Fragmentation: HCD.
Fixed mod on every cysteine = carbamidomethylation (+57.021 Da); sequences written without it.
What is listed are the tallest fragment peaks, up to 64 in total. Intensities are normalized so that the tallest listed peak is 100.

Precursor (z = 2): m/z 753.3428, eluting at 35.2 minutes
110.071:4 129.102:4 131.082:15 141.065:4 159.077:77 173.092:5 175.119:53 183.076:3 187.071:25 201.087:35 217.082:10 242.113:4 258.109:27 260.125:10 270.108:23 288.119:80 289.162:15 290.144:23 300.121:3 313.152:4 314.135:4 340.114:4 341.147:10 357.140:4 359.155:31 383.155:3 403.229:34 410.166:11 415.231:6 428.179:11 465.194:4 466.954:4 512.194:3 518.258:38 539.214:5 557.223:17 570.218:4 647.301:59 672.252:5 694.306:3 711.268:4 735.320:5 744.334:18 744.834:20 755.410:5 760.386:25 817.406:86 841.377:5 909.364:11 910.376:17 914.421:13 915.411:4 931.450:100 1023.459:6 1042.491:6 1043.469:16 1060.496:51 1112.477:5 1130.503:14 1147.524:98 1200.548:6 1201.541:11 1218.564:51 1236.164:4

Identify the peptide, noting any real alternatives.
TGEASENGLEDIDR (prob. 0.99)

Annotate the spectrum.
y8 931.45 | y10 1147.52 | y7 817.41 | b3 288.12 | b2 159.08 | y5 647.30 | y1 175.12 | y9 1060.50 | y11 1218.56 | y4 518.26 | int EA 201.09 | y3 403.23 | b4 359.16 | int GEA 258.11 | y6 760.39 | int GE 187.07 | b3-H2O 270.11 | y2 290.14 | prec-NH3²⁺ 744.83 | prec-H2O²⁺ 744.33 | b6-H2O 557.22 | y9-NH3 1043.47 | a2 131.08 | y10-NH3 1130.50 | y8-NH3 914.42 | b5-H2O 428.18 | y11-NH3 1201.54 | a3 260.13 | b4-H2O 341.15 | int SE 217.08 | y9-H2O 1042.49 | y11-H2O 1200.55 | int EA-CO 173.09 | b7-NH3 672.25 | b9-H2O 841.38 | b2-H2O 141.07 | y13-NH3²⁺ 694.31 | int EA-H2O 183.08

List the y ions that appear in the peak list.
y1, y2, y3, y4, y5, y6, y7, y8, y9, y10 and y11.